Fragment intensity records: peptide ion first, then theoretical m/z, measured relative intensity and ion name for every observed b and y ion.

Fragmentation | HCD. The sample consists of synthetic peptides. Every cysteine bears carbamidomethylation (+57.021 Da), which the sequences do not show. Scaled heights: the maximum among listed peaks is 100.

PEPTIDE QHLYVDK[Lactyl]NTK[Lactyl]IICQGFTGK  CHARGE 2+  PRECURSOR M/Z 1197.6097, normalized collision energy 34
> 147.113 / 32 [y1]
> 204.134 / 35 [y2]
> 266.125 / 79 [b2]
> 305.182 / 52 [y3]
> 379.209 / 100 [b3]
> 509.272 / 49 [y5]

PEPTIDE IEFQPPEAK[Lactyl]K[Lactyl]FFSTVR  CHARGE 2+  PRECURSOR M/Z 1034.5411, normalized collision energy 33
> 175.119 / 14 [y1]
> 243.134 / 40 [b2]
> 274.187 / 2 [y2]
> 375.235 / 3 [y3]
> 390.202 / 9 [b3]
> 462.267 / 7 [y4]
> 518.261 / 2 [b4]
> 609.336 / 9 [y5]
> 727.388 / 22 [y11(2+)]
> 756.404 / 17 [y6]
> 775.914 / 100 [y12(2+)]
> 912.446 / 2 [b8]
> 956.520 / 16 [y7]
> 1156.636 / 12 [y8]
> 1227.673 / 16 [y9]
> 1356.716 / 6 [y10]
> 1453.769 / 34 [y11]
> 1550.821 / 90 [y12]

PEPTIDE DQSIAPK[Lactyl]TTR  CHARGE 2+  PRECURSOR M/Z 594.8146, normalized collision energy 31
> 175.119 / 13 [y1]
> 244.093 / 53 [b2]
> 276.167 / 1 [y2]
> 331.125 / 25 [b3]
> 337.695 / 10 [y5(2+)]
> 377.214 / 4 [y3]
> 444.209 / 3 [b4]
> 515.246 / 2 [b5]
> 674.383 / 89 [y5]
> 745.420 / 100 [y6]
> 858.504 / 25 [y7]
> 945.536 / 73 [y8]

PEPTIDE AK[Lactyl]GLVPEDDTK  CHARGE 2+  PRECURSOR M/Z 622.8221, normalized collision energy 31
> 147.113 / 7 [y1]
> 248.160 / 11 [y2]
> 272.160 / 37 [b2]
> 329.182 / 33 [b3]
> 352.659 / 1 [y6(2+)]
> 363.187 / 6 [y3]
> 442.266 / 16 [b4]
> 478.214 / 7 [y4]
> 541.334 / 4 [b5]
> 587.304 / 2 [y10(2+)]
> 607.257 / 1 [y5]
> 704.310 / 100 [y6]
> 803.378 / 21 [y7]
> 916.462 / 4 [y8]
> 973.484 / 50 [y9]
> 1098.531 / 1 [b10]

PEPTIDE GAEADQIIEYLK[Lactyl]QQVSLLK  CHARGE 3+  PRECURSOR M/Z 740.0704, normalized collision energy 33
> 129.066 / 26 [b2]
> 147.113 / 100 [y1]
> 187.144 / 10 [y3(2+)]
> 258.108 / 30 [b3]
> 260.197 / 28 [y2]
> 329.146 / 10 [b4]
> 373.281 / 10 [y3]
> 444.173 / 10 [b5]
> 460.313 / 40 [y4]
> 508.311 / 8 [y8(2+)]
> 559.381 / 16 [y5]
> 572.231 / 12 [b6]
> 646.385 / 8 [y10(2+)]
> 685.315 / 25 [b7]
> 687.440 / 28 [y6]
> 798.399 / 10 [b8]
> 815.499 / 46 [y7]
> 927.442 / 16 [b9]
> 1015.615 / 43 [y8]
> 1128.699 / 13 [y9]
> 1420.805 / 13 [y11]